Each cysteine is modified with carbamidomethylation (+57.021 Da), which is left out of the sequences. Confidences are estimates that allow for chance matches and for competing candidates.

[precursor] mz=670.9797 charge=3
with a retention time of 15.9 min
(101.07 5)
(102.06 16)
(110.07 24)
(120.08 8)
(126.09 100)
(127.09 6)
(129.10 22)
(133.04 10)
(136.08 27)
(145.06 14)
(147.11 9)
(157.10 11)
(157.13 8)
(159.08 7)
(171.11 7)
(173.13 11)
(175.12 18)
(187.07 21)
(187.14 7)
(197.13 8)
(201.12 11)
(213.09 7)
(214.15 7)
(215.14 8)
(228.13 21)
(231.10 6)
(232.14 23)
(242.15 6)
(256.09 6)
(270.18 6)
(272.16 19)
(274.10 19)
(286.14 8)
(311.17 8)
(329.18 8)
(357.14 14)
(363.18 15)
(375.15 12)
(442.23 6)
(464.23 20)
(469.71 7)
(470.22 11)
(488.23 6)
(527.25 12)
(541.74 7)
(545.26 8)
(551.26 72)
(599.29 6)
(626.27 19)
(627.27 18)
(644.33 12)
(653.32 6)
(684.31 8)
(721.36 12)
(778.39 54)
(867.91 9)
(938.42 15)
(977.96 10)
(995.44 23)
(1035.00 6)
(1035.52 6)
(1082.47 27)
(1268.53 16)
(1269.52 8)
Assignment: SGETLGVVGESGCGK[Acetyl]STMGR [99%]
Modified residues: acetylation on K15
Theoretical neutral mass: 2009.9146 Da
Mass error: +1.3 ppm
Bonds covered: 17 of 19
Source protein: Oligopeptide ABC transporter ATP-binding protein (SCO5480, O86575)
Residues: 75-94
Species: Streptomyces coelicolor
Observed mass: 2009.917 Da
Order taken from the database: S1-G2, G9-E10
Marked peaks:
175.12 → y1
232.14 → y2
363.18 → y3
464.23 → y4
551.26 → y5
721.36 → y6
778.39 → y7
938.42 → y8
469.71 → y8^2
995.44 → y9
1082.47 → y10
541.74 → y10^2
1268.53 → y12
684.31 → y13^2
145.06 → b2
274.10 → b3
375.15 → b4
488.23 → b5
545.26 → b6
644.33 → b7
256.09 → b3-H2O
357.14 → b4-H2O
470.22 → b5-H2O
527.25 → b6-H2O
129.10 → int GV-CO
157.10 → int GV
159.08 → int GE-CO
171.11 → int LG
187.07 → int GE
187.14 → int TL-CO
197.13 → int TL-H2O
213.09 → int ET-H2O
215.14 → int TL
228.13 → int GK[Acetyl]
231.10 → int ET
270.18 → int LGV
272.16 → int TLG
286.14 → int VGE
102.06 → immonium E
126.09 → immonium K(ac)-NH3
133.04 → immonium C(cam)

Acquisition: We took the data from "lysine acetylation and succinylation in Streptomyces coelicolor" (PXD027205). The analysed material came from Streptomyces coelicolor. The study maps lysine acetylation and succinylation in Streptomyces coelicolor and tests how deleting the sirtuin-type deacylases CobB1 and CobB2 changes them. Wild type was profiled for the acetylome, and wild type, ∆SccobB1 and ∆SccobB2 were quantified in three biological replicates after antibody enrichment of acetylated or succinylated peptides. Sample details: strain: M145; material: mycelium cells; medium: TSB with 50 mM glucose; time: log phase, 2 days. Enzymatic digestion was performed using trypsin. The spectra come from Q Exactive HF-X, and fragmentation was by HCD.